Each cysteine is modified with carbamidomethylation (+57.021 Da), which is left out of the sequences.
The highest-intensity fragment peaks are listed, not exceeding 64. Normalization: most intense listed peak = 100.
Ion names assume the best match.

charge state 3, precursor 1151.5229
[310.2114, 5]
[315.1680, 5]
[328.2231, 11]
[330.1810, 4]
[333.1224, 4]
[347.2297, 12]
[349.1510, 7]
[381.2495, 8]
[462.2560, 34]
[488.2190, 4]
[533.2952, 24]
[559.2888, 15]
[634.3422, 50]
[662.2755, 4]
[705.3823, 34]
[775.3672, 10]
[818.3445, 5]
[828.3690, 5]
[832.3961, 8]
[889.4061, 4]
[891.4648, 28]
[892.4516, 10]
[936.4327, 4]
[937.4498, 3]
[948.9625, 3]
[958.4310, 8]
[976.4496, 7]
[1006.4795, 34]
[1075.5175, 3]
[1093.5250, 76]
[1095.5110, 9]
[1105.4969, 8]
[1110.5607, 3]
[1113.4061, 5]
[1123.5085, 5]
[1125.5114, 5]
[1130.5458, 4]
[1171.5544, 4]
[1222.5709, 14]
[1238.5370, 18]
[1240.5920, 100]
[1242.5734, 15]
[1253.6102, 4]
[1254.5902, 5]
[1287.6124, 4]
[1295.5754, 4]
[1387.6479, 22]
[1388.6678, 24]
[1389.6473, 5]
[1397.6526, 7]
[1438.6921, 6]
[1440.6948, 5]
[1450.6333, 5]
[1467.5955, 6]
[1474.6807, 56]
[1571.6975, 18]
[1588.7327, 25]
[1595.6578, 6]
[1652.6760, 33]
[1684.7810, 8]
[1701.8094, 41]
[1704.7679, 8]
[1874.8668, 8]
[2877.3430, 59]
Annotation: 1240.5920: y11, 1093.5250: y10, 1474.6807: y13, 634.3422: y6, 1701.8094: y15, 462.2560: y4, 1006.4795: y9, 705.3823: y7, 1652.6760: b17, 891.4648: y8, 1588.7327: y14, 533.2952: y5, 1387.6479: y12, 1238.5370: b12, 1571.6975: y14-NH3, 559.2888: b5, 1222.5709: y11-H2O, 347.2297: y3, 328.2231: b3, 775.3672: b7, 1095.5110: a11, 1684.7810: y15-NH3, 958.4310: b10-H2O, 832.3961: b8, 1105.4969: b11-H2O, 381.2495: b4-H2O, 349.1510: int(NSF), 976.4496: b10, 1595.6578: b16, 1467.5955: b15, 310.2114: b3-H2O, 315.1680: int(LNS), 1123.5085: b11, 333.1224: int(TAC), 1295.5754: b13, 889.4061: b9, 1075.5175: y10-H2O
Candidate sequences:
1) LITACSEGGSFDGGDQGVLNSFFSDWATADISK (0.99)
Cleavages seen: 25 of 32; Protein match: glycogenin glucosyltransferase (gyg1a, Q803Q1); Location: 149-181; Taxon: Danio rerio; Precursor neutral mass: 3451.547 Da; Order not fixed by the main ion series: L1-T3, A4-C5, S6-E7, G14-D15, I31-K33

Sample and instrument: Organism(s): Danio rerio. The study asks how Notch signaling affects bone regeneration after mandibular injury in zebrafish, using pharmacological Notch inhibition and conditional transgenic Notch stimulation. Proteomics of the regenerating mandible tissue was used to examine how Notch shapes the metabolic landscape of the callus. The sample: material: regenerating mandible tissue. The proteins had been digested by trypsin. Spectrometer: Q Exactive HF. Fragments with a clear isotope pattern were recalculated as singly charged ions.